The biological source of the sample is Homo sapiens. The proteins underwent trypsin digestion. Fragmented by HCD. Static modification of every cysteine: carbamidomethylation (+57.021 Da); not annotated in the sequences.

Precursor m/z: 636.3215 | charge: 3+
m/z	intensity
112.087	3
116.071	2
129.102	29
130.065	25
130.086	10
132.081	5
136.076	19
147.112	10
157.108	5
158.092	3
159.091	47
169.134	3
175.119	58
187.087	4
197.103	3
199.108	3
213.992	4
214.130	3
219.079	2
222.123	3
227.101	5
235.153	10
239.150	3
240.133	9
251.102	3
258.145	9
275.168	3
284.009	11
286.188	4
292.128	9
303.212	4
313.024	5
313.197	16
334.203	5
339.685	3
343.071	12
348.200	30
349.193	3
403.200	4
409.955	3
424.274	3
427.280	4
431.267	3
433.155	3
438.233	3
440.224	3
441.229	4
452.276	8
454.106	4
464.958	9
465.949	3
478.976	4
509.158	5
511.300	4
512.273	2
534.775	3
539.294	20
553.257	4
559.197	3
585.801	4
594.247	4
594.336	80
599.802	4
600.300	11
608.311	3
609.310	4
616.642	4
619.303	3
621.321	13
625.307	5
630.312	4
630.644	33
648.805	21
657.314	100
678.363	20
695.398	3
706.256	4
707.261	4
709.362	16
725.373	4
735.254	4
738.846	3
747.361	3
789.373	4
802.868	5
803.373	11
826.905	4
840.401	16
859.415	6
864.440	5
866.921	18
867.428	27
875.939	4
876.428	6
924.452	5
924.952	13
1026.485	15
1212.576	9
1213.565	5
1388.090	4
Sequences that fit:
  RVGRPEWWMDYQKR, 99%
PTMs: none
Calculated mass: 1905.9421 Da
Precursor mass error: +0.3 ppm
Intensity explained: 63%
Cleavages seen: 11 of 13
Protein: Proenkephalin-A (PENK, P01210)
Position in protein: 216-229
Protein's organism: Homo sapiens
Order not fixed by the main ion series: V2-G3, P5-E6
Identified fragments: 657.314 b10 2+, 594.336 y4, 175.119 y1, 159.091 immonium W, 630.644 precursor-NH3 3+, 348.200 b6 2+, 867.428 y13-NH3 2+, 648.805 b10-NH3 2+, 678.363 b6-NH3, 136.076 immonium Y, 866.921 b13 2+, 840.401 y6, 709.362 y5, 313.197 b3, 1026.485 y7, 235.153 b4 2+, 292.128 YQ internal, 1212.576 y8, 452.276 b4-NH3, 227.101 PE internal, 864.440 b7-NH3, 802.868 b12 2+, 157.108 y1-H2O, 875.939 y13 2+, 303.212 y2, 789.373 y11-NH3 2+, 599.802 b9 2+, 630.312 precursor-H2O 3+, 286.188 y2-NH3, 275.168 b5-NH3 2+, 158.092 y1-NH3, 239.150 b2-NH3, 738.846 b11 2+, 214.130 GR internal, 339.685 b6-NH3 2+, 440.224 GRPE internal, 433.155 WMD internal, 112.087 immonium R-NH3, 695.398 b6, 431.267 y3, 199.108 PE-CO internal